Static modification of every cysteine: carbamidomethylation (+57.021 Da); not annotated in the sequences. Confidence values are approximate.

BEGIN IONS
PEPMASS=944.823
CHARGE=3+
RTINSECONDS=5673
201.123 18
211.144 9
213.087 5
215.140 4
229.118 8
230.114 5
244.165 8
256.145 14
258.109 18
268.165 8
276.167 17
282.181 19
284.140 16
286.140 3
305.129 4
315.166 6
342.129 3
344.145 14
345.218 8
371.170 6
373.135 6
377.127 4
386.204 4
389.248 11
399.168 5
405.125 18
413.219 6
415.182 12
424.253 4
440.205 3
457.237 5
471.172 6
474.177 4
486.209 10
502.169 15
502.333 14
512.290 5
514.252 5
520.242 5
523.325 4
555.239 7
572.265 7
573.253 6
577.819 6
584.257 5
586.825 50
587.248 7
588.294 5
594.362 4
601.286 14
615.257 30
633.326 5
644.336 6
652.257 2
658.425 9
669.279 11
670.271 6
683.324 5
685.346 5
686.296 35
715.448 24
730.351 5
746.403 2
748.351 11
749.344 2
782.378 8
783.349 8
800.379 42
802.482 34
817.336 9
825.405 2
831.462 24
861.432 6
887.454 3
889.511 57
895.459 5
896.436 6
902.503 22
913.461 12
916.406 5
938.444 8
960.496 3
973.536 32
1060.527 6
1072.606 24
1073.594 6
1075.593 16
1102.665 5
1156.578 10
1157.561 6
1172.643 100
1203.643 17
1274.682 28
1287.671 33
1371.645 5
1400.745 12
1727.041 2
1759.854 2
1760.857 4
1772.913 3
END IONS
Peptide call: DIDAASNIIFSN(+0.98)GLLDPWSSGGVLITR
Estimated probability: 80%
Other possibilities: DIDAASNIIFSNGLLDPWSSGGVLITR as its M+1 isotope, 15%
Source protein: Lysosomal Pro-X carboxypeptidase (PSYICH_LOCUS5281, A0A9P0CR01); Residues: 394-420
Explained peaks (best match): 201.123 -> a2, 213.087 -> int(DP), 215.140 -> int(IT), 229.118 -> b2, 230.114 -> int(AAS), 256.145 -> int(PW-CO), 258.109 -> int(DAA), 276.167 -> y2, 284.140 -> int(PW), 286.140 -> int(N(+0.98)GL), 315.166 -> int(SNI), 344.145 -> b3, 371.170 -> int(PWS), 386.204 -> int(ASNI), 389.248 -> y3, 399.168 -> int(DPW), 415.182 -> b4, 502.333 -> y4, 555.239 -> b6-H2O, 573.253 -> b6, 577.819 -> y11-H2O²⁺, 586.825 -> y11²⁺, 644.336 -> y12²⁺, 658.425 -> y6, 669.279 -> b7-H2O, 670.271 -> b7-NH3, 715.448 -> y7, 782.378 -> b8-H2O, 783.349 -> b8-NH3, 800.379 -> b8, 802.482 -> y8, 889.511 -> y9, 895.459 -> b9-H2O, 896.436 -> b9-NH3, 913.461 -> b9, 960.496 -> y18²⁺, 1060.527 -> b10, 1073.594 -> y20²⁺, 1075.593 -> y10, 1172.643 -> y11, 1287.671 -> y12, 1400.745 -> y13, 1772.913 -> y17

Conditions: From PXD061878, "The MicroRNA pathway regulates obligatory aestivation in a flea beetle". The sample derives from Psylliodes chrysocephalus. The sample: material: whole body, adult females (pool of 4). Protein digestion was performed with trypsin. The mass spectrometer used was Q Exactive, with HCD as the fragmentation method.